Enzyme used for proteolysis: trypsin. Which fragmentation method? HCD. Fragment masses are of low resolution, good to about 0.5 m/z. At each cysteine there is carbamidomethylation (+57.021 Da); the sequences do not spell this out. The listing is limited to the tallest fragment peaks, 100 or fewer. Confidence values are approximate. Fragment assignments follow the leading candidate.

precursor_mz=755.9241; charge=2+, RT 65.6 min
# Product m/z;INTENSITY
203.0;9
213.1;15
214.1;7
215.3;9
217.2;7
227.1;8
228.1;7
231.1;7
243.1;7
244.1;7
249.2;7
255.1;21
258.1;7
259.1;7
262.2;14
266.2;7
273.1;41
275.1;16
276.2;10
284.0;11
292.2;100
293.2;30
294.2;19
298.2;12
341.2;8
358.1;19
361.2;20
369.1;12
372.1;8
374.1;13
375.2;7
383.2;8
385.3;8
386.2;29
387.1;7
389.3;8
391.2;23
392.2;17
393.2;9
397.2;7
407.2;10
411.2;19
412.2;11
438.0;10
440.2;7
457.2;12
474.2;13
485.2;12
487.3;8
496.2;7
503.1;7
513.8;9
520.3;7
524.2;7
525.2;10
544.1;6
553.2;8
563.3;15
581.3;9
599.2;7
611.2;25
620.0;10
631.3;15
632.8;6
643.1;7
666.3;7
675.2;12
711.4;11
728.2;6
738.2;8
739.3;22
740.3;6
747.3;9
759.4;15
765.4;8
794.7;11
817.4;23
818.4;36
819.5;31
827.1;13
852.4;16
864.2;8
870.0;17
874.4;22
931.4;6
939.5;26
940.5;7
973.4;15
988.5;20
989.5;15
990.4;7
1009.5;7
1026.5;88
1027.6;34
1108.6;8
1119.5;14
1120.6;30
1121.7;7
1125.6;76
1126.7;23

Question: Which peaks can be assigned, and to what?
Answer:
  255.1 b3-H2O
  262.2 y2
  273.1 b3
  358.1 a4
  361.2 y3
  369.1 b4-NH3
  386.2 b4
  387.1 b4 iso1
  457.2 a5 or y4-NH3
  474.2 y4
  485.2 b5
  513.8 y9 2+
  563.3 y10 2+
  620.0 y11 2+
  739.3 y6
  740.3 y6 iso1
  852.4 y7
  939.5 y8
  940.5 y8 iso1
  1026.5 y9
  1027.6 y9 iso1
  1108.6 y10-NH3
  1125.6 y10
  1126.7 y10 iso1

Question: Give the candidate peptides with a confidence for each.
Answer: GSQIVSSLQHIVSR
Conf.: 99%

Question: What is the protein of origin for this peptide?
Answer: Putative amidohydrolase YhaA (yhaA, O07598), residues 217 to 230.